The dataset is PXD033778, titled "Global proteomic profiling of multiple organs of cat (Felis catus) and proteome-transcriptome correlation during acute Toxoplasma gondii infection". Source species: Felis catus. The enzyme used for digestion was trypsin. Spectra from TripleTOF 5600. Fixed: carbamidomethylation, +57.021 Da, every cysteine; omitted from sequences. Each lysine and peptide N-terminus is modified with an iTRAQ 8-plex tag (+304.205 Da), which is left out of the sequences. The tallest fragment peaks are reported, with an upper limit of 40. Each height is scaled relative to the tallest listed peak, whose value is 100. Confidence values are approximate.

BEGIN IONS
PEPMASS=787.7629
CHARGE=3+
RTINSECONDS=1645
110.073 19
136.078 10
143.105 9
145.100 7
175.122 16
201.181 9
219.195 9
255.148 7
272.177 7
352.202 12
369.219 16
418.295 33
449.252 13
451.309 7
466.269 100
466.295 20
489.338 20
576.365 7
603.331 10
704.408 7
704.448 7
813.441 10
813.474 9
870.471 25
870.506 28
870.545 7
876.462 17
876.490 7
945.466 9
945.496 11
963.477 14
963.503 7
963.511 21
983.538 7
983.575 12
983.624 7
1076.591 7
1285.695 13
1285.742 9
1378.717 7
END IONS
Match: LASQGDSISSQLGPIHPPPR [0.99]
Modifications: only the fixed ones
Formula: C96[13C]7H169N30[15N]O32
Monoisotopic mass: 2360.2755 Da
Mass error: -3.7 ppm
Matched intensity: 65%
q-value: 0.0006
Protein: K Homology domain-containing protein (KHSRP, A0ABI8ASL3)
Protein positions: 126-145
Observed mass: 2360.267 Da
Peak annotations: 175.122 y1, 272.177 y2, 369.219 y3, 466.269 y4, 603.331 y5, 813.474 y7, 870.506 y8, 983.575 y9, 1285.695 y12, 418.295 b1, 489.338 b2, 576.365 b3, 876.462 b6, 963.503 b7, 1076.591 b8, 1378.717 b11, 255.148 y2-17, 352.202 y3-17, 449.252 y4-17, 945.496 b7-18, 110.073 H immonium